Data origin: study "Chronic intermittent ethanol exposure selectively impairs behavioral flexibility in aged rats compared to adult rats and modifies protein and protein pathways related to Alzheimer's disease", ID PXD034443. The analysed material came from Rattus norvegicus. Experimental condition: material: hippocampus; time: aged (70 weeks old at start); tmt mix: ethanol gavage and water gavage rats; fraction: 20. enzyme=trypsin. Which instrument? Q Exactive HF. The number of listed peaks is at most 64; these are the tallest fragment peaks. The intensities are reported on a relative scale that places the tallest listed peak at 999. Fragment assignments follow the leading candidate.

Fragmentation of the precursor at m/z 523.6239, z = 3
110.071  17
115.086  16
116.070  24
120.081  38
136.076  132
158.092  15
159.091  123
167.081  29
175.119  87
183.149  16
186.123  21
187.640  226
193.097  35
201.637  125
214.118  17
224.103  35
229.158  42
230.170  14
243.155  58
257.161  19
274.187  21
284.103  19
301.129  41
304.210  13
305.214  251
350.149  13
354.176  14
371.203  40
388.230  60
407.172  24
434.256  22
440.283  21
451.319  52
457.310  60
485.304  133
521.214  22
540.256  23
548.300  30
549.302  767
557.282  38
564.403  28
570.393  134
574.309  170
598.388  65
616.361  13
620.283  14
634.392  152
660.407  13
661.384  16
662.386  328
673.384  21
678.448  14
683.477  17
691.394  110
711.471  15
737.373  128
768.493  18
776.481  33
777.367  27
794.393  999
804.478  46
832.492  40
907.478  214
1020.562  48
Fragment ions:
- y1, 175.119
- y2, 274.187
- y3, 388.230
- y4, 574.309
- y5, 737.373
- y6, 794.393
- y7, 907.478
- y8, 1020.562
- b2, 549.302
- b3, 662.386
- b5, 832.492
- y1-NH3, 158.092
- y2-NH3, 257.161
- y3-NH3, 371.203
- y4-NH3, 557.282
- y6-NH3, 777.367
- b2-CH4SO, 485.304
- b3-CH4SO, 598.388
- b4-CH4SO, 711.471
- b5-CH4SO, 768.493
- a3, 634.392
- int NV-CO, 186.123
- int NV, 214.118
- int WN, 301.129
- int YW, 350.149
- int GYW, 407.172
- int GYWN, 521.214
- immonium Y, 136.076
- immonium W, 159.091
- intact tag, 305.214
Shortlist:
1. [+304.2071]-PM[+15.9949]ILGYWNVR: confident, 99%
Modifications: a TMTpro tag on the N-terminus and oxidation on M2
Calculated mass: 1567.8506 Da
Error: -0.4 ppm
Matched intensity: 74%
Cleavages seen: 8 of 9
Observed mass: 1567.850 Da
Stretches of unproven order: P1-M2